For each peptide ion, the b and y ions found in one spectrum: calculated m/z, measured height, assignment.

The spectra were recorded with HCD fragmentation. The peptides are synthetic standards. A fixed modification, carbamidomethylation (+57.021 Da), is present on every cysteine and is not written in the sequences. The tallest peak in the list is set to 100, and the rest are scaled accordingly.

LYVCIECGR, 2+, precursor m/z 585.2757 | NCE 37
175.119; 33 y1,
232.140; 6 y2,
277.155; 49 b2,
376.223; 4 b3,
392.171; 27 y3,
397.668; 5 y6 2+,
521.214; 37 y4,
634.298; 46 y5,
649.338; 1 b5,
778.380; 15 b6,
794.328; 100 y6,
893.397; 88 y7,
1056.460; 14 y8

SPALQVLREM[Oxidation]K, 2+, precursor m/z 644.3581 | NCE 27
147.113; 16 y1,
185.092; 26 b2,
256.129; 74 b3,
294.148; 28 y2,
369.213; 40 b4,
423.191; 9 y3,
460.255; 3 y7 2+,
497.272; 29 b5,
497.788; 9 b9 2+,
516.797; 29 y8 2+,
552.316; 33 y9 2+,
571.305; 14 b10 2+,
579.292; 36 y4,
596.340; 27 b6,
600.842; 34 y10 2+,
692.376; 47 y5,
709.424; 13 b7,
791.444; 55 y6,
865.525; 11 b8,
919.503; 100 y7,
994.568; 37 b9,
1032.587; 26 y8,
1103.624; 22 y9,
1141.603; 11 b10

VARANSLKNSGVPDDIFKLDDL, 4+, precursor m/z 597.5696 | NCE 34
132.102; 39 y1,
171.113; 7 b2,
247.129; 23 y2,
300.167; 3 b6 2+,
327.214; 10 b3,
347.865; 2 b10 3+,
362.156; 5 y3,
366.872; 1 b11 3+,
375.705; 3 y6 2+,
398.251; 5 b4,
420.756; 6 b8 2+,
475.240; 9 y4,
477.778; 21 b9 2+,
512.294; 27 b5,
521.294; 12 b10 2+,
549.804; 30 b11 2+,
595.801; 41 y10 2+,
599.326; 79 b6,
599.339; 79 b12 2+,
603.335; 47 y5,
647.865; 2 b13 2+,
705.378; 11 b14 2+,
712.410; 100 b7,
714.383; 9 b20 3+,
750.403; 98 y6,
752.725; 3 b21 3+,
762.892; 59 b15 2+,
763.401; 40 y21 3+,
819.434; 5 b16 2+,
840.505; 37 b8,
863.487; 10 y7,
954.548; 11 b9,
978.514; 15 y8,
1093.541; 15 y9,
1098.601; 6 b11,
1190.594; 5 y10,
1197.670; 14 b12

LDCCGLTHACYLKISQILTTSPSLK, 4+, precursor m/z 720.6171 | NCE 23
147.113; 8 y1,
229.118; 43 b2,
367.208; 6 y7 2+,
389.149; 14 b3,
444.282; 10 y4,
479.199; 5 b8 2+,
531.314; 16 y5,
569.267; 4 b14 3+,
632.361; 32 y6,
640.964; 10 b16 3+,
678.658; 17 b17 3+,
687.378; 6 y18 3+,
716.353; 93 b18 3+,
733.409; 100 y7,
750.036; 8 b19 3+,
777.763; 29 y21 3+,
831.106; 39 y22 3+,
846.493; 46 y8,
846.501; 46 y15 2+,
853.397; 5 b14 2+,
884.450; 85 y23 3+,
922.792; 53 y24 3+,
960.942; 22 b16 2+,
1017.484; 24 b17 2+

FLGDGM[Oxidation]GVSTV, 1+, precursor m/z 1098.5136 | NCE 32
219.134; 32 y2,
261.160; 80 b2,
306.166; 27 y3,
318.181; 30 b3,
433.208; 100 b4,
637.265; 65 b6,
694.286; 90 b7,
793.355; 67 b8,
880.387; 13 b9,
981.435; 13 b10

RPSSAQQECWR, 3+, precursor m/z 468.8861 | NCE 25
175.119; 14 y1,
214.616; 1 b4 2+,
250.135; 9 b5 2+,
254.161; 8 b2,
261.118; 5 y3 2+,
314.164; 30 b6 2+,
325.639; 2 y4 2+,
341.193; 4 b3,
361.198; 25 y2,
378.193; 15 b7 2+,
389.669; 6 y5 2+,
428.225; 35 b4,
442.715; 8 b8 2+,
453.698; 2 y6 2+,
499.262; 100 b5,
521.229; 65 y3,
522.730; 1 b9 2+,
624.775; 1 y10 2+,
627.321; 51 b6,
650.271; 71 y4,
755.379; 11 b7,
778.330; 57 y5,
884.422; 2 b8,
906.389; 2 y6,
1044.453; 1 b9

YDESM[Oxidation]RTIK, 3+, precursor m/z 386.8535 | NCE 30
147.113; 72 y1,
259.176; 1 y4 2+,
260.197; 10 y2,
279.098; 15 b2,
332.694; 4 y5 2+,
361.245; 5 y3,
376.210; 33 y6 2+,
440.731; 46 y7 2+,
498.245; 100 y8 2+,
517.346; 10 y4,
664.381; 9 y5,
751.413; 34 y6

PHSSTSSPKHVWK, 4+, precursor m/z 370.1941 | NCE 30
147.113; 30 y1,
205.095; 2 b4 2+,
216.634; 2 y3 2+,
235.119; 100 b2,
265.494; 9 y6 3+,
285.163; 10 y4 2+,
294.505; 2 y7 3+,
322.151; 13 b3,
333.192; 45 y2,
391.177; 21 b8 2+,
397.737; 60 y6 2+,
409.183; 14 b4,
432.261; 18 y3,
441.253; 17 y7 2+,
484.769; 9 y8 2+,
510.231; 2 b5,
535.293; 2 y9 2+,
569.319; 27 y4,
697.414; 14 y5

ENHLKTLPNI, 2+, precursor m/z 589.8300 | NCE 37
132.102; 10 y1,
244.093; 5 b2,
246.145; 39 y2,
343.198; 94 y3,
381.152; 100 b3,
418.735; 1 b7 2+,
468.287; 7 y8 2+,
494.236; 44 b4,
524.283; 2 b9 2+,
622.331; 10 b5,
685.424; 13 y6,
723.378; 11 b6,
798.508; 6 y7,
836.462; 16 b7,
935.567; 1 y8

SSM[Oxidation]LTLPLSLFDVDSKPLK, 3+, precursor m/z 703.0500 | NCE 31
147.113; 11 y1,
322.107; 23 b3,
357.250; 18 y3,
435.191; 6 b4,
524.787; 11 y9 2+,
536.238; 7 b5,
572.377; 6 y5,
624.845; 12 y11 2+,
649.323; 6 b6,
681.387; 6 y12 2+,
687.404; 11 y6,
729.914; 100 y13 2+,
786.456; 34 y14 2+,
786.472; 34 y7,
836.980; 28 y15 2+,
893.522; 19 y16 2+,
901.499; 30 y8,
1048.567; 26 y9,
1161.651; 14 y10,
1248.683; 13 y11,
1458.820; 9 y13

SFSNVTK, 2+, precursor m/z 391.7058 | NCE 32
147.113; 66 y1,
235.108; 21 b2,
248.160; 52 y2,
347.229; 13 y3,
461.272; 6 y4,
548.304; 100 y5,
695.372; 4 y6

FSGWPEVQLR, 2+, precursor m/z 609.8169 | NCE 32
175.119; 9 y1,
235.108; 10 b2,
288.203; 5 y2,
292.129; 7 b3,
371.216; 14 y6 2+,
416.262; 2 y3,
464.256; 2 y7 2+,
478.208; 8 b4,
515.330; 8 y4,
644.373; 6 y5,
741.425; 100 y6,
927.505; 6 y7,
984.526; 9 y8,
1071.558; 5 y9

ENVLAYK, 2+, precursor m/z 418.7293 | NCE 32
147.113; 77 y1,
244.093; 20 b2,
310.176; 82 y2,
343.161; 4 b3,
381.213; 100 y3,
494.297; 66 y4,
593.366; 20 y5,
707.409; 7 y6

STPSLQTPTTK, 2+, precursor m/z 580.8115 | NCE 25
147.113; 2 y1,
189.087; 6 b2,
248.160; 1 y2,
349.208; 1 y3,
373.172; 1 b4,
446.261; 3 y4,
486.772; 100 y9 2+,
537.295; 1 y10 2+,
547.309; 3 y5,
675.367; 4 y6,
715.362; 1 b7,
788.451; 3 y7,
875.483; 4 y8,
972.536; 15 y9